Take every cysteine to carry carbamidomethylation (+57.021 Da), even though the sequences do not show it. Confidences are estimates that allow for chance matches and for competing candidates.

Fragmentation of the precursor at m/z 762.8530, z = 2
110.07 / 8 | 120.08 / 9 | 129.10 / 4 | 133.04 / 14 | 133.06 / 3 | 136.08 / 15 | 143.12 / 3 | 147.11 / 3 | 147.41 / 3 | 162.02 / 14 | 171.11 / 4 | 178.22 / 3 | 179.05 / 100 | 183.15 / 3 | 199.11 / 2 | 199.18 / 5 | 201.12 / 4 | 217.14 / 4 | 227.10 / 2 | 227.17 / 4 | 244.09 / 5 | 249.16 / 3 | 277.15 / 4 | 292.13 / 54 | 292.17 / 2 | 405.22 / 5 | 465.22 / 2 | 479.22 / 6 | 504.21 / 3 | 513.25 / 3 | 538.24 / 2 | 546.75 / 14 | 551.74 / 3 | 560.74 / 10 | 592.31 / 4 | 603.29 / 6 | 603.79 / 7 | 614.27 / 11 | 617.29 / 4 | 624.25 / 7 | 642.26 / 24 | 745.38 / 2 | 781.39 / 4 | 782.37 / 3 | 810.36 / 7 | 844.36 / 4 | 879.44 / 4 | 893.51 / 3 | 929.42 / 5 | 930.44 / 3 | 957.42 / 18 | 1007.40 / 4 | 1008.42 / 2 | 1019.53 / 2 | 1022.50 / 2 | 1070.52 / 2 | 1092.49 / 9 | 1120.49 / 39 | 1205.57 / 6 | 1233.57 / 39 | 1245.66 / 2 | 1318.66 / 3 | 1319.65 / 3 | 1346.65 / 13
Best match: LGSCSHPAFYLLC - 99%
Calculated mass: 1523.6901 Da | Cleavages seen: 7 of 12 | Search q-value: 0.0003 | Termini: one end was not made by the enzyme
Ions assigned:
m/z 110.07: imm(H)
m/z 120.08: imm(F)
m/z 133.04: imm(C(cam))
m/z 136.08: imm(Y)
m/z 143.12: a2
m/z 171.11: b2
m/z 179.05: y1
m/z 199.18: int. LL-CO
m/z 227.17: int. LL
m/z 249.16: int. YL-CO
m/z 277.15: int. YL
m/z 292.13: y2
m/z 405.22: y3
m/z 479.22: b9++
m/z 551.74: b10-H2O++
m/z 560.74: b10++
m/z 592.31: int. PAFYL
m/z 614.27: a6
m/z 617.29: b11++
m/z 642.26: b6
m/z 782.37: a8
m/z 810.36: b8
m/z 929.42: a9
m/z 957.42: b9
m/z 1092.49: a10
m/z 1120.49: b10
m/z 1205.57: a11
m/z 1233.57: b11
m/z 1318.66: a12
m/z 1319.65: a12 iso1
m/z 1346.65: b12

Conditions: Synthetic tryptic peptides representing human proteins were made in pools of about 1,000 peptides and measured by LC-MS/MS. Runs differ by peptide pool and by fragmentation method (HCD, CID, ETD, EThCD), to build a spectral library for deep-learning spectrum prediction. Sample details: run type: standard; material: synthetic tryptic peptide pool. For these measurements the instrument was Orbitrap Fusion ETD and fragmentation was done by HCD. Source: synthetic peptides.